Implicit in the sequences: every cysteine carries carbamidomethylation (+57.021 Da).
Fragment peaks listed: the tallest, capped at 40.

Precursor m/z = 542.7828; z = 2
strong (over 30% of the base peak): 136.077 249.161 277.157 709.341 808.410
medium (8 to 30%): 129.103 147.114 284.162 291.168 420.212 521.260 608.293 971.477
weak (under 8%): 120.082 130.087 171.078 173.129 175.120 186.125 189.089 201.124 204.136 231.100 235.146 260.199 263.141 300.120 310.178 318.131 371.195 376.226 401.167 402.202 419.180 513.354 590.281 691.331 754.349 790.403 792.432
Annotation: y1 147.114; y2 204.136; y3 291.168; y4 420.212; y5 521.260; y6 608.293; y7 709.341; y8 808.410; y9 971.477; b2 277.157; b3 376.226; y1-H2O 129.103; y1-NH3 130.087; y2-H2O 186.125; y4-H2O 402.202; y6-H2O 590.281; y7-H2O 691.331; y8-H2O 790.403; a2 249.161; int TS-H2O 171.078; int VT-CO 173.129; int TS 189.089; int VT 201.124; int TE 231.100; int YV-CO 235.146; int YV 263.141; int STE-H2O 300.120; int STE 318.131; int TSTE 419.180; imm(Y) 136.077
ID: LYVTSTESGK (99%)
Theoretical neutral mass: 1083.5448 Da
Cleavages seen: 9 of 9
Precursor neutral mass: 1083.551 Da

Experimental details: The sample under study is from Bombyx mori. The sample: material: whole animal; time: egg, freshly laid (white); stage: egg. The digestion used trypsin. For these measurements the instrument was Orbitrap Exploris 480 and fragmentation was done by HCD.